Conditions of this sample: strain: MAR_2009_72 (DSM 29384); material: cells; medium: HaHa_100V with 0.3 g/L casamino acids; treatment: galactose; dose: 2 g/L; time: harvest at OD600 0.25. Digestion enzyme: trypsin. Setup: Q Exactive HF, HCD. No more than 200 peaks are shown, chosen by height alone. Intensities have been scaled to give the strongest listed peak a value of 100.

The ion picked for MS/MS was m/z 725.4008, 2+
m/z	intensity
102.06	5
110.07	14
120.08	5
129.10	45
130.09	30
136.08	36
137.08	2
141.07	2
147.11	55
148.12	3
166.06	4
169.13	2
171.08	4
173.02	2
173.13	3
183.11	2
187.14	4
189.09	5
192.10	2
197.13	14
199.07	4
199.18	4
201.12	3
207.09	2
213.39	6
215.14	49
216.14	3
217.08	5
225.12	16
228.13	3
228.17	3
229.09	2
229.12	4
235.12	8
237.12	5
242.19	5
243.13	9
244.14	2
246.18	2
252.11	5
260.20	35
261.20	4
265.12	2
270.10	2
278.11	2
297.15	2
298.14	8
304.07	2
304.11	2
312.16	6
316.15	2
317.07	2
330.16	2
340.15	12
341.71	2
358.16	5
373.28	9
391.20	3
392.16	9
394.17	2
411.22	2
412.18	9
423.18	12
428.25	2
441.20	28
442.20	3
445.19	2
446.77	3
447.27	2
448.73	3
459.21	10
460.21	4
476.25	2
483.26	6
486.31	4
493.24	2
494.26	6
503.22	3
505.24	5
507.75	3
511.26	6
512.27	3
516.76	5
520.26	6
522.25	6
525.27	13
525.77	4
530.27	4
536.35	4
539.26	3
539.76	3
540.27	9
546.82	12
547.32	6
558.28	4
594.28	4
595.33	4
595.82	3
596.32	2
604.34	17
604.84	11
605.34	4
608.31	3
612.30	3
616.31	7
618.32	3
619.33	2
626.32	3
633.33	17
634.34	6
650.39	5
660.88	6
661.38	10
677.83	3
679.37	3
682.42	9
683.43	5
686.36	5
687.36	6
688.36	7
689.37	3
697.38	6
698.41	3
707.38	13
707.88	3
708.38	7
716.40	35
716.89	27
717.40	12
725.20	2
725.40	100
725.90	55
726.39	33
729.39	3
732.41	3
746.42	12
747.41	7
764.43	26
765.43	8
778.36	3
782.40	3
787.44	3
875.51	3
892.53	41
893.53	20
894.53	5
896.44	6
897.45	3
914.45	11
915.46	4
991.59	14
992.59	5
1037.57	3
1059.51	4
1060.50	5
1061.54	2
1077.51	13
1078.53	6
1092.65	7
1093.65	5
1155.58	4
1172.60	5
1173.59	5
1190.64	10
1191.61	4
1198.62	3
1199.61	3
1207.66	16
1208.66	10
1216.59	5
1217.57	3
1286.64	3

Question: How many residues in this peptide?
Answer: Length: 12 residues.

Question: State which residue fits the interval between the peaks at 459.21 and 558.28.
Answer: A difference of 99.07 is observed; it matches valine (V), residue mass 99.07.

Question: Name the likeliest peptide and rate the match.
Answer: ELDTVKNNYLIK [99%]

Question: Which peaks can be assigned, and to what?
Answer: 725.40 precursor 2+ | 147.11 y1 | 725.90 precursor 2+ 13C | 215.14 a2 | 129.10 y1-H2O | 892.53 y7 | 136.08 Imm-Y | 260.20 y2 | 716.40 precursor-H2O 2+ | 130.09 y1-NH3 | 441.20 b4-H2O | 716.89 precursor-H2O 2+ 13C | 764.43 y6 | 893.53 y7 13C | 604.34 y10 2+ | 1207.66 y10 | 225.12 b2-H2O | 991.59 y8 | 1077.51 b9 | 546.82 y9 2+ | 340.15 b3-H2O | 717.40 precursor-H2O 2+ 13C2 | 914.45 b8 | 604.84 y10 2+ 13C | 1208.66 y10 13C | 459.21 b4 | 1190.64 y10-NH3 | 661.38 y11 2+ 13C | 392.16 internal NNY | 373.28 y3 | 243.13 b2 | 540.27 b5-H2O | 765.43 y6 13C | 298.14 internal DTV-H2O | 1092.65 y9 | 747.41 y6-NH3 | 896.44 b8-H2O | 547.32 y9 2+ 13C | 660.88 y11 2+ | 189.09 internal DT-CO | 1173.59 b10-NH3 | 242.19 y2-H2O | 358.16 b3 | 1093.65 y9 13C | 217.08 internal DT | 102.06 a1 | 686.36 b6 | 894.53 y7 13C2 | 650.39 y5 | 1172.60 b10-H2O | 1060.50 b9-NH3 | 199.07 internal DT-H2O | 1059.51 b9-H2O | 915.46 b8 13C | 558.28 b5 | 229.12 internal LD | 460.21 b4 13C | 605.34 y10 2+ 13C2 | 536.35 y4 | 261.20 y2 13C | 595.33 y10-H2O 2+ | 539.26 b9 2+ | 875.51 y7-NH3 | 446.77 y7 2+ | 173.13 internal TV-CO | 201.12 internal TV | 448.73 b8-H2O 2+ | 148.12 y1 13C | 897.45 b8-H2O 13C | 782.40 b7-H2O | 442.20 b4-H2O 13C | 391.20 internal NYL | 595.82 y10-NH3 2+ | 539.76 b9 2+ 13C | 228.17 internal VK | 216.14 a2 13C | 229.09 internal NN | 330.16 a3 | 596.32 y10-NH3 2+ 13C | 278.11 internal NY | 447.27 y7 2+ 13C | 183.11 internal TV-H2O | 137.08 Imm-Y 13C | 316.15 internal DTV | 244.14 b2 13C

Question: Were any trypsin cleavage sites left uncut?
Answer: 1 missed, following K6.